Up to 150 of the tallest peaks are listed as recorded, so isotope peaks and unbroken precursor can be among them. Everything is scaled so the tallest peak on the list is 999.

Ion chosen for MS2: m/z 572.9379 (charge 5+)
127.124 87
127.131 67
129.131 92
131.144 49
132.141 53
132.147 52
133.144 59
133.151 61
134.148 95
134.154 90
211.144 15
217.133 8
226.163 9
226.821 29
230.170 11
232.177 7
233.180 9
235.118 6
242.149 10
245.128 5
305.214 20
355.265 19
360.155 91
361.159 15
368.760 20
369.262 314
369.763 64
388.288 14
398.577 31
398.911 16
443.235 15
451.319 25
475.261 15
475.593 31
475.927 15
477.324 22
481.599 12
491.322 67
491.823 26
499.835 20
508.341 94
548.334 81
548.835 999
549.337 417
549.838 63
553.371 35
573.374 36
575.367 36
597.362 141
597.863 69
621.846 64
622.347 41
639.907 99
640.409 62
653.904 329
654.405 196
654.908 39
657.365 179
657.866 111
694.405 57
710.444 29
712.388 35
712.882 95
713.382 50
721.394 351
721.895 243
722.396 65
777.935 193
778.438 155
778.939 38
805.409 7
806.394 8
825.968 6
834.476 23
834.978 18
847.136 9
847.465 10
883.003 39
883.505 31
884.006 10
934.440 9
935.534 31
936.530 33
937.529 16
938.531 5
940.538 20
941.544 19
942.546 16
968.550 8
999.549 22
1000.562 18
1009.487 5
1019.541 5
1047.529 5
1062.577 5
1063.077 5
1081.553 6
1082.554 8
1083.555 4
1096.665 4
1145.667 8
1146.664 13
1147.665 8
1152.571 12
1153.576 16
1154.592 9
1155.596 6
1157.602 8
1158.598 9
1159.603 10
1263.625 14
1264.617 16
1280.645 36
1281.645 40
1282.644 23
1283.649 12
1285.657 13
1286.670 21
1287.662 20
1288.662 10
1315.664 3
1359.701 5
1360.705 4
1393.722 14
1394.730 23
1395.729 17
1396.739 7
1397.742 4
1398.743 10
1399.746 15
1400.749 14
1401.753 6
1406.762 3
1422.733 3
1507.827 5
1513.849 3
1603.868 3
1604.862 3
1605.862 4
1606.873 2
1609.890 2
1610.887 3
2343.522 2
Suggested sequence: [TMTpro]-K[TMTpro]PFDPLIQASRPHAGEGK[TMTpro], very high
Modified residues: a TMTpro tag on the N-terminus, a TMTpro tag on K1 and a TMTpro tag on K18; Formula: C111[13C]21H213N29[15N]6O34; Cleavages seen: 12 of 17; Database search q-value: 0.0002; Species: Bdellovibrio bacteriovorus; Observed mass: 2859.653 Da
Matched peaks: {"451.319": "y1", "226.163": "y1 2+", "508.341": "y2", "694.405": "y4", "999.549": "y7", "621.846": "y9 2+", "657.365": "y10 2+", "721.394": "y11 2+", "777.935": "y12 2+", "834.476": "y13 2+", "883.003": "y14 2+", "1062.577": "y17 2+", "369.262": "b1 2+", "491.322": "b3 2+", "1096.665": "b4", "548.835": "b4 2+", "597.362": "b5 2+", "653.904": "b6 2+", "710.444": "b7 2+", "443.235": "y6-NH3 2+", "712.388": "y11-H2O 2+", "712.882": "y11-NH3 2+", "825.968": "y13-NH3 2+", "211.144": "internal-PL", "217.133": "internal-PF-CO", "235.118": "internal-PH", "242.149": "internal-IQ", "245.128": "internal-PF", "360.155": "internal-PFD", "305.214": "intact tag", "127.124": "reporter", "127.131": "reporter", "129.131": "reporter", "131.144": "reporter", "132.141": "reporter", "132.147": "reporter", "133.144": "reporter", "133.151": "reporter", "134.148": "reporter", "134.154": "reporter", "361.159": "internal-PFD isotope", "369.763": "b1 2+ isotope", "491.823": "b3 2+ isotope", "549.337": "b4 2+ isotope", "549.838": "b4 2+ 2nd isotope", "597.863": "b5 2+ isotope", "622.347": "y9 2+ isotope", "654.405": "b6 2+ isotope", "654.908": "b6 2+ 2nd isotope", "657.866": "y10 2+ isotope", "713.382": "y11-NH3 2+ isotope", "721.895": "y11 2+ isotope", "722.396": "y11 2+ 2nd isotope", "778.438": "y12 2+ isotope", "778.939": "y12 2+ 2nd isotope", "834.978": "y13 2+ isotope", "883.505": "y14 2+ isotope", "884.006": "y14 2+ 2nd isotope", "1000.562": "y7 isotope", "1063.077": "y17 2+ isotope"}

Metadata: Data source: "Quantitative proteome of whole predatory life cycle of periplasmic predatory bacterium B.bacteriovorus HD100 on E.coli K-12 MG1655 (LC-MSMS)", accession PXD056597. The sample derives from Bdellovibrio bacteriovorus HD100. Sample conditions: strain: HD100 and K-12 MG1655; material: cell pellet; genotype: wild type; medium: Ca/HEPES buffer. Digest: trypsin. For these measurements the instrument was Orbitrap Fusion Lumos.